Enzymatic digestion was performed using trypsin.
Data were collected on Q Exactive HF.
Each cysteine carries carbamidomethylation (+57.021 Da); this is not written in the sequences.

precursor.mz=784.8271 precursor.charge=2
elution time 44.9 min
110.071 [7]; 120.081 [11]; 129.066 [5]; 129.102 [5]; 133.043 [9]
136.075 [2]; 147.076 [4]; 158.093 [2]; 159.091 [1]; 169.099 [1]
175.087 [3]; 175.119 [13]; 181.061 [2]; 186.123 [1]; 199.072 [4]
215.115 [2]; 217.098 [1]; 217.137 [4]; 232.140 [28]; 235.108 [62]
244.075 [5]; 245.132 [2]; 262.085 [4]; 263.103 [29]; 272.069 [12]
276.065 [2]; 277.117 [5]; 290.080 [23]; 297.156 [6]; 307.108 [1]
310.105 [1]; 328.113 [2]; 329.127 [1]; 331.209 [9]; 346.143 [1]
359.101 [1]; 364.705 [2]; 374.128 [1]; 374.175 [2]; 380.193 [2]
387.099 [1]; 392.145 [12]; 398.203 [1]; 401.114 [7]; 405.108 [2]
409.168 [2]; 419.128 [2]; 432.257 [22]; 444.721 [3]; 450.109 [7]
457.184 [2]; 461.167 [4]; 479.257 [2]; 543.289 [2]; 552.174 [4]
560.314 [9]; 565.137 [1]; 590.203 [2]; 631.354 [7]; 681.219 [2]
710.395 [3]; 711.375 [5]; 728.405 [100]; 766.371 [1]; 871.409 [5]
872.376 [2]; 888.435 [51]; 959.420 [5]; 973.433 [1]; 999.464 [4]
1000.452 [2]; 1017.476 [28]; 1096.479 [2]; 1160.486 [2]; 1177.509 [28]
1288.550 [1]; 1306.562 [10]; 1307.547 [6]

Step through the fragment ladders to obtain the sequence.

Precursor: m/z 784.8271; charge: 2+; neutral mass: 1567.640 Da.

In the y series, reading runs from the C-terminus and begins at water plus a proton (19.018):
y1 175.119: +156.101 = R
y2 232.140: +57.021 = G
y3 331.209: +99.069 = V
y4 432.257: +101.048 = T
y5 560.314: +128.057 = Q
y6 631.354: +71.040 = A
y7 728.405: +97.051 = P
y8 888.435: +160.030 = C(+57.02)
y9 1017.476: +129.041 = E
y10 1177.509: +160.033 = C(+57.02)
y11 1306.562: +129.053 = E
End of the y ladder to MH+: 262.08 = a gap that may be D + F, or M + M (this step gives no order)

Reading the b ions from the N-terminus, with a proton (1.007) as the start:
b2 263.103: +262.096 = a gap that may be D + F, or M + M (this step gives no order)
b3 392.145: +129.042 = E
b4 552.174: +160.029 = C(+57.02)
b5 681.219: +129.045 = E

From these steps alone: (262.096 Da)ECECPAQTVGR.

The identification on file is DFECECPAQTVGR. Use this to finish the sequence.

DF accounts for the 262.096 gap (calc. 262.095).
Calculated mass 1567.640 Da; observed 1567.640 Da.

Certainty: 99%
Fragment annotation: 120.08 immonium F | 133.04 immonium C(cam) | 158.09 y1-NH3 | 169.10 int. PA | 175.12 y1 | 215.12 y2-NH3 | 232.14 y2 | 235.11 a2 | 262.09 int. EC-CO | 263.10 b2 | 272.07 int. EC-H2O | 277.12 int. FE | 290.08 int. EC | 297.16 int. PAQ | 329.13 int. CPA | 331.21 y3 | 364.71 y7^2 | 392.15 b3 | 398.20 int. PAQT | 432.26 y4 | 444.72 y8^2 | 450.11 int. CEC | 457.18 int. CPAQ | 543.29 y5-NH3 | 552.17 b4 | 560.31 y5 | 631.35 y6 | 681.22 b5 | 710.40 y7-H2O | 711.38 y7-NH3 | 728.41 y7 | 871.41 y8-NH3 | 888.44 y8 | 999.46 y9-H2O | 1000.45 y9-NH3 | 1017.48 y9 | 1160.49 y10-NH3 | 1177.51 y10 | 1288.55 y11-H2O | 1306.56 y11